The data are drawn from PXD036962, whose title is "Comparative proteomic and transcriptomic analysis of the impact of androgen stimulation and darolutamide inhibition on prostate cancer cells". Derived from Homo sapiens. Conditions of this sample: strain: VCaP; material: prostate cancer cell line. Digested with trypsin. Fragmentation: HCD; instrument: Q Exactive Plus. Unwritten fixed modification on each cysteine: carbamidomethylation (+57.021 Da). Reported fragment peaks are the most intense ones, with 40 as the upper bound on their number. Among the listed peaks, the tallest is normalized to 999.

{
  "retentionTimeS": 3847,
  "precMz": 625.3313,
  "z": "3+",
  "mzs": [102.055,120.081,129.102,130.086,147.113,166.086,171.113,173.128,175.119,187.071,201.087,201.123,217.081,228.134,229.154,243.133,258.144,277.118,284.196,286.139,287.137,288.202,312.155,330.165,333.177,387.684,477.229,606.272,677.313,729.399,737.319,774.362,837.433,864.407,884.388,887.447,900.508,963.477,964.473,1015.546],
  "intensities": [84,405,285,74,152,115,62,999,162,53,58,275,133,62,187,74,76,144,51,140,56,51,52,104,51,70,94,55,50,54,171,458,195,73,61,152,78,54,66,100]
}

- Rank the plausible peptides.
  1. SLSELESLKLPAESNEK - 0.98

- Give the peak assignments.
  E immonium at 102.055, y1-H2O at 129.102, y1-NH3 at 130.086, y1 at 147.113, a2 at 173.128, internal-AE at 201.087, b2 at 201.123, internal-SE at 217.081, internal-EL at 243.133, y2-H2O at 258.144, internal-LSE-H2O at 312.155, internal-LSE at 330.165, y7++ at 387.684, y4 at 477.229, y5 at 606.272, y6 at 677.313, y13++ at 729.399, y7 at 774.362, y15++ at 837.433, y8 at 887.447, y9 at 1015.546